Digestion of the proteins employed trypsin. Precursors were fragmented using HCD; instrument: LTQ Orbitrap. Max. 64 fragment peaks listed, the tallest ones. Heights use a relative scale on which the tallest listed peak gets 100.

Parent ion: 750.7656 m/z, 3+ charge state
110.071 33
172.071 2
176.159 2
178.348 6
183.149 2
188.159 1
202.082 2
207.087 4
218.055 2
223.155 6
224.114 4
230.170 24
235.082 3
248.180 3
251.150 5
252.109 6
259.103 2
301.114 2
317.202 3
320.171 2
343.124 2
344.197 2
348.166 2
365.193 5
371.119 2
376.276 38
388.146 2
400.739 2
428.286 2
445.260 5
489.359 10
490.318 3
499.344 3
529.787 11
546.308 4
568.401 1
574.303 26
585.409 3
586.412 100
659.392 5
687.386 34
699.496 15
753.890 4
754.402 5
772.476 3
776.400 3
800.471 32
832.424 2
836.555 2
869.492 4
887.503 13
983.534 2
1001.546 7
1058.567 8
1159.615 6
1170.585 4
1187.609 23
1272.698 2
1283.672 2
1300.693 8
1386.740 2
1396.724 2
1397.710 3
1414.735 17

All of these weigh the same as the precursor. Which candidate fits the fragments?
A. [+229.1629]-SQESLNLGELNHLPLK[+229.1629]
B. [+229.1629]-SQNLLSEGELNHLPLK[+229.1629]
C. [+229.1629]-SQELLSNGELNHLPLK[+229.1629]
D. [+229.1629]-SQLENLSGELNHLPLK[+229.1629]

Best fit: C
Tally of matched b and y ions: 14 for A, 13 for B, 17 for C and 14 for D.

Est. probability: 99%
Fragment ions:
376.276  y1+
489.359  y2+
586.412  y3+
699.496  y4+
836.555  y5+
317.202  b1+
445.260  b2+
574.303  b3+
687.386  b4+
800.471  b5+
887.503  b6+
1001.546  b7+
1058.567  b8+
1187.609  b9+
1300.693  b10+
1414.735  b11+
776.400  b12++
568.401  y3-H2O+
869.492  b6-H2O+
983.534  b7-H2O+
1170.585  b9-NH3+
1283.672  b10-NH3+
1396.724  b11-H2O+
1397.710  b11-NH3+
546.308  a3+
659.392  a4+
772.476  a5+
1159.615  a9+
1272.698  a10+
1386.740  a11+
172.071  internal NG
202.082  internal SN
223.155  internal HL-CO
224.114  internal NH-CO
251.150  internal HL
252.109  internal NH
259.103  internal SNG
301.114  internal NGE
365.193  internal LNH
388.146  internal SNGE
110.071  imm. H
230.170  whole tag